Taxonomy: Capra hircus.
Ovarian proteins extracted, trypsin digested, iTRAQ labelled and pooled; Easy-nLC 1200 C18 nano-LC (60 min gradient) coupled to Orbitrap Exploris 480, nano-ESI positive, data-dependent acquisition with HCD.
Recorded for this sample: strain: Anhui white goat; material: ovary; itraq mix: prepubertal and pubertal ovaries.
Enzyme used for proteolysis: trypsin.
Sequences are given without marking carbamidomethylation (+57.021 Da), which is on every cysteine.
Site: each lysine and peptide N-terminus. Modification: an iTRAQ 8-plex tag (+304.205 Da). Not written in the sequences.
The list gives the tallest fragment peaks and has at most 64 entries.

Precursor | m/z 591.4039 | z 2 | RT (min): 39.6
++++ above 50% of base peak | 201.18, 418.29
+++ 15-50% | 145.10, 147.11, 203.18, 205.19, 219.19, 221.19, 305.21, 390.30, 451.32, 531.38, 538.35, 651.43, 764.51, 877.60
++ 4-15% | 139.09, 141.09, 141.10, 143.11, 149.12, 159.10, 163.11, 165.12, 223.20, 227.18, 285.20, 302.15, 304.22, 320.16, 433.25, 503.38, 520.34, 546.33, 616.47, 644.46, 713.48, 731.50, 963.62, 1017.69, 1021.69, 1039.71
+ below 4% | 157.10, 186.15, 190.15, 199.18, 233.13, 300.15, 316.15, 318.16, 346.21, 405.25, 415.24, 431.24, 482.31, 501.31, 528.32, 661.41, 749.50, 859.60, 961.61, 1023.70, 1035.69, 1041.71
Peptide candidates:
1. LIILHLR: very low
2. LLLLHIR: very low
3. LLLIHIR: very low
The sequence fits with Ile and with Leu.
Precursor neutral mass: 1180.793 Da
Peak identities (best match): 538.35 [y4], 651.43 [y5], 764.51 [y6], 418.29 [b1], 531.38 [b2], 644.46 [b3], 520.34 [y4-H2O], 390.30 [a1], 503.38 [a2], 616.47 [a3], 305.21 [intact tag]